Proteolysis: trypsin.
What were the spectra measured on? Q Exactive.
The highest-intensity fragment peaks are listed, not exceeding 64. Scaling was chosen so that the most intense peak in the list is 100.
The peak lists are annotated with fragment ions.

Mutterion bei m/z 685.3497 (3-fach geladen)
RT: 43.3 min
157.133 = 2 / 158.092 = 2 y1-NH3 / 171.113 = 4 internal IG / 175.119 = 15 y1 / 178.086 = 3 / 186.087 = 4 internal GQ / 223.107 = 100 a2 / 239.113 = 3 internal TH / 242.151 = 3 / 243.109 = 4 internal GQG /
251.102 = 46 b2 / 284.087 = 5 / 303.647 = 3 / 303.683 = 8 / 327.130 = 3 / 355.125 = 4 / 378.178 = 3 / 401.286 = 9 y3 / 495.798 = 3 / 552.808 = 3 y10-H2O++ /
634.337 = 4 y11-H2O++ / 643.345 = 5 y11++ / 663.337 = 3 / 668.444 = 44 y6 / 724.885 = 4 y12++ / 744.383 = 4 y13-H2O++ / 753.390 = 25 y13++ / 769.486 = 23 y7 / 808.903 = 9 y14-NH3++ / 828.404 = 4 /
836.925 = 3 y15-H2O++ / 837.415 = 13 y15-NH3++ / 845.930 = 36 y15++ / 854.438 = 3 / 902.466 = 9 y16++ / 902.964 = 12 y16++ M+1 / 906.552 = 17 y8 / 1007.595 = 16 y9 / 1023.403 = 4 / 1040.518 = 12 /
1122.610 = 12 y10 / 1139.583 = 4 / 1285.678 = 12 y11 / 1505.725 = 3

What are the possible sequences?
SYIGQGYYDTHTPAVILR, 99%